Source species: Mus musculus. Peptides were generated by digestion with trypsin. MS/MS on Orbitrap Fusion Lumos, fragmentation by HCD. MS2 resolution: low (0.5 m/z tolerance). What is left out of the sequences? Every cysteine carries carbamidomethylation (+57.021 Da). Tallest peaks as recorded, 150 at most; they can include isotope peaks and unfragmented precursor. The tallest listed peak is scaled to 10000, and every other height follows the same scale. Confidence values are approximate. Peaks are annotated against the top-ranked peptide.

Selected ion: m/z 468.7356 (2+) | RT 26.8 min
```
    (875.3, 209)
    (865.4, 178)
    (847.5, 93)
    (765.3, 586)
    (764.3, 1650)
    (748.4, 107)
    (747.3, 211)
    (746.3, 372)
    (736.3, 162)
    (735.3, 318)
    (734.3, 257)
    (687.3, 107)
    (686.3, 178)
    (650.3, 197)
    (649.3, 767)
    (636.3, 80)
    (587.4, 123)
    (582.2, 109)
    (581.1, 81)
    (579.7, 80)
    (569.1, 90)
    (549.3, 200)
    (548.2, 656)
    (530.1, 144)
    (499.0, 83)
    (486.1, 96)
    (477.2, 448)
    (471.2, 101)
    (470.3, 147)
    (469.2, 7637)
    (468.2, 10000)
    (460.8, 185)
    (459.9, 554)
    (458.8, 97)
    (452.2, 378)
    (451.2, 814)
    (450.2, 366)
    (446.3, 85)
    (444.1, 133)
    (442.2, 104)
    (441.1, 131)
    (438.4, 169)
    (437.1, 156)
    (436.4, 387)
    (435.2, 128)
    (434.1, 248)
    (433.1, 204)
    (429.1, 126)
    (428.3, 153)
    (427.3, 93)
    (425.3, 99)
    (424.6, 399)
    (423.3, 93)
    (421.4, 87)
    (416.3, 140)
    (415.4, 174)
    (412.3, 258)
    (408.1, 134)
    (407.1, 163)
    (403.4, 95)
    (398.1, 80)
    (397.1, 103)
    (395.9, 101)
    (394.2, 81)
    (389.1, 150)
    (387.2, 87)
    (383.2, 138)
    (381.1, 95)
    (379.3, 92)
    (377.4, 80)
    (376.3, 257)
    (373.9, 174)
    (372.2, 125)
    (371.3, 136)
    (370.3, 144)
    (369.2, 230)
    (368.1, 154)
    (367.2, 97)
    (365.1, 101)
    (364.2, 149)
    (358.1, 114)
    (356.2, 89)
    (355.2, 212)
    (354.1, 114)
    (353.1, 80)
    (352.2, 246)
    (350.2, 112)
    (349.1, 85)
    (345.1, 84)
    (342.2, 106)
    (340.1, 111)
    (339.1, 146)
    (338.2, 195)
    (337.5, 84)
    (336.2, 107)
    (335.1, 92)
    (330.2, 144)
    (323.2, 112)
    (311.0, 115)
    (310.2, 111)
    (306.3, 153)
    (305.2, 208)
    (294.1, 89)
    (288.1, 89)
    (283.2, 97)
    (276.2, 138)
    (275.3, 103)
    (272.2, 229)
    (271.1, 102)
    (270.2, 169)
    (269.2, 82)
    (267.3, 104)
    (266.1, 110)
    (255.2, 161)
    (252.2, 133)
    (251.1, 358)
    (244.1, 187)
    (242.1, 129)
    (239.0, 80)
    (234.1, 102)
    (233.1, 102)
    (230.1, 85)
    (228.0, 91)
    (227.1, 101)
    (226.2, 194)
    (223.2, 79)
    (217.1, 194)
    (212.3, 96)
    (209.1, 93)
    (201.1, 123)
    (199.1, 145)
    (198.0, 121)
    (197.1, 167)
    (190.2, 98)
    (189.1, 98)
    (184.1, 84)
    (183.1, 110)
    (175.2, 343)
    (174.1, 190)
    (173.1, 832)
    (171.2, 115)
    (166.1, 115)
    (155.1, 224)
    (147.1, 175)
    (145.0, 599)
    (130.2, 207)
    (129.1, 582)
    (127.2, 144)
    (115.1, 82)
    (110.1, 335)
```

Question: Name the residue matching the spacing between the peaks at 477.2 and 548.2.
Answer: The two peaks differ by 71.0; this matches alanine (A), residue mass 71.0.

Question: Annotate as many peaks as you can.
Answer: 147.1 = y1 +K; 305.2 = y3 +GT; 376.3 = y4 +A; 477.2 = y5 +T; 548.2 = y6 +A; 649.3 = y7 +T; 764.3 = y8 +D; 865.4 = y9 +T; 173.1 = b2 +AT; 389.1 = b4 +DT; 129.1 = y1-H2O; 358.1 = y4-H2O; 746.3 = y8-H2O; 155.1 = b2-H2O; 145.0 = a2; 459.9 = prec-H2O²⁺; 377.4 = y4 13C; 549.3 = y6 13C; 650.3 = y7 13C; 765.3 = y8 13C

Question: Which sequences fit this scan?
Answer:
* ATDTATAGTK (high)